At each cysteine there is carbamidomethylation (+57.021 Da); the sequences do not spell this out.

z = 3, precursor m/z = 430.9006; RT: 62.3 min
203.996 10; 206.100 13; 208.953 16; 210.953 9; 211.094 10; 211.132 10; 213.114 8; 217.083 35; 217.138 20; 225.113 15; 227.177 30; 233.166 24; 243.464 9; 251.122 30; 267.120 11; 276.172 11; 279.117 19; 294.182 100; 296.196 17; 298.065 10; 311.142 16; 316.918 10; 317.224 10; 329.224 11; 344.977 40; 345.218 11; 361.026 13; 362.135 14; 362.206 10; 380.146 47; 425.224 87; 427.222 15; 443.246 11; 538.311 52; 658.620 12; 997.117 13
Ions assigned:
- 294.182: y2
- 425.224: y3
- 213.114: y3++
- 538.311: y4
- 227.177: b2
- 443.246: b4
- 276.172: y2-H2O
- 296.196: b3-H2O
- 362.135: internal SEY-H2O
- 380.146: internal SEY
Sequence: LISEYFIMFK (99%)
Mods: none; Calculated mass: 1289.6730 Da; Precursor error: +5.4 ppm; Bond coverage: 5 of 9; Source protein: Basic juvenile hormone-suppressible protein 1 (LOC113509921, A0A6J1WF64); Precursor neutral mass: 1289.680 Da; Order not shown by the fragments: S3-E4, Y5-F6, F9-K10

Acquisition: Origin (species): Galleria mellonella. Experimental condition: material: saliva; time: larva; medium: beeswax. The sample was digested using trypsin. MS instrument: Q Exactive HF.